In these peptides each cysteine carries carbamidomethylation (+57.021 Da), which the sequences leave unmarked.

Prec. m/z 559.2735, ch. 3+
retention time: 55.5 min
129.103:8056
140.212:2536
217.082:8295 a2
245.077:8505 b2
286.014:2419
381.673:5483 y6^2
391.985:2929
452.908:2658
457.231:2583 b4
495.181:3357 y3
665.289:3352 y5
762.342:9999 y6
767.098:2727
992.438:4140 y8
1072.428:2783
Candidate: DEIVVKETPGLCRC
Probability correct: 90%
Chemical formula: C69H118N20O24S2; Monoisotopic mass: 1674.8069 Da; Source protein: PR domain zinc finger protein 5-like isoform X1 (LOC113505460, A0A7E5WT02); Taxon: Trichoplusia ni; Peptide ends: one end was not made by the enzyme; Residues the ladder does not order: D1-E2, I3-V4, V5-K6, E7-T8, G10-L11, C12-C14

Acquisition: The sample was taken from Trichoplusia ni. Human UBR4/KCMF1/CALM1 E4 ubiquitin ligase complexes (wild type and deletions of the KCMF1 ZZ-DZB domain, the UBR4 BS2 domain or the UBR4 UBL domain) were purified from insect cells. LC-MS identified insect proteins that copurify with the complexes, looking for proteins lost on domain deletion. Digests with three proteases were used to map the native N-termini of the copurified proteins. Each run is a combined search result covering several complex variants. Sample details: strain: High Five cells; material: purified recombinant human UBR4/KCMF1/CALM1 complex with copurified insect proteins; extract: HisTrap affinity and size-exclusion purification. Digestion was done with Asp-N. Instrument: Orbitrap Exploris 480, HCD.